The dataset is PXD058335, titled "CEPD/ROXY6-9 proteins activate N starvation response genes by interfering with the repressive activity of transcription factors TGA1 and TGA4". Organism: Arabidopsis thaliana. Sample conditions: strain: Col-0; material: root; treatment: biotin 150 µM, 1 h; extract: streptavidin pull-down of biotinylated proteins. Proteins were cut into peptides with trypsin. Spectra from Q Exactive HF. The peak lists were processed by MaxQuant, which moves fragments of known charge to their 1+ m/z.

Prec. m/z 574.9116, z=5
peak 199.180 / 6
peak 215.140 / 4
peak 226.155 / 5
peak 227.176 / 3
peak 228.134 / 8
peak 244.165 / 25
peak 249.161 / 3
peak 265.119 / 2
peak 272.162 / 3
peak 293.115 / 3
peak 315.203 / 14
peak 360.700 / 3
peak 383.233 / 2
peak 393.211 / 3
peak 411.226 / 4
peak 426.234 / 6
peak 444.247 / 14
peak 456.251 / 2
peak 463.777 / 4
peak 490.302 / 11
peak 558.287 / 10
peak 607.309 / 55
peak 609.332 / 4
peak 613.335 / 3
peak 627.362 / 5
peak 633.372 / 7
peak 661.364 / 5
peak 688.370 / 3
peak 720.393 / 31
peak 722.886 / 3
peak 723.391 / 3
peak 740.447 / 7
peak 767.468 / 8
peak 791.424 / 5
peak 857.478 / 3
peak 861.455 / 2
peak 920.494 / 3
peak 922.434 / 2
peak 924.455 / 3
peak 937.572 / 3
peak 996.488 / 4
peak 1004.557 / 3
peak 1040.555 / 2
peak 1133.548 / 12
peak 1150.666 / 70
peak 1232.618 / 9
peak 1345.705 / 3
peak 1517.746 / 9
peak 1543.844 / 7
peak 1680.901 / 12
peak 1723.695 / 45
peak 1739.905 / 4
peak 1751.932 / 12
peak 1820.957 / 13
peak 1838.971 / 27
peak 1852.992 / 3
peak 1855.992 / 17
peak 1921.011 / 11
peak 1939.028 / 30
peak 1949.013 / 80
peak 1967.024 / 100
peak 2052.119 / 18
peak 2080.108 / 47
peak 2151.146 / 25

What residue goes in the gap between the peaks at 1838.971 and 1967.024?
The distance between the peaks is 128.053, which fits the residue mass of glutamine (Q), 128.059.

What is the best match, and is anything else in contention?
VQFHQDQIHVLVVHASQLAIYEAPK, near certain, 99%

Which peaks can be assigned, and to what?
y2-H2O 226.155, b2 228.134, y2 244.165, int. YE-CO 265.119, int. YE 293.115, y3 315.203, y6^2 360.700, y4-H2O 426.234, y4 444.247, y5 607.309, y6 720.393, b12^2 722.886, b12^2 M+1 723.391, y7 791.424, b8 996.488, b18^2 1040.555, b9 1133.548, b10 1232.618, b11 1345.705, b13 1543.844, b14 1680.901, b15 1751.932, b16-H2O 1820.957, b16 1838.971, a17 1939.028, b17-H2O 1949.013, b17 1967.024, a18 2052.119, b18 2080.108, b19 2151.146

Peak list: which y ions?
y2, y3, y4, y5, y6 and y7.

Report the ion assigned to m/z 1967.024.
At m/z 1967.024 the ion is b17, which denotes the first 17 residues (VQFHQDQIHVLVVHASQ), charge 1+.

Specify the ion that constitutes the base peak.
Assignment for m/z 1967.024: b17, i.e. the first 17 residues (VQFHQDQIHVLVVHASQ), charge 1+.

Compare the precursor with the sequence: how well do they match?
Theoretical m/z = 574.9121, thus error = -0.8 ppm.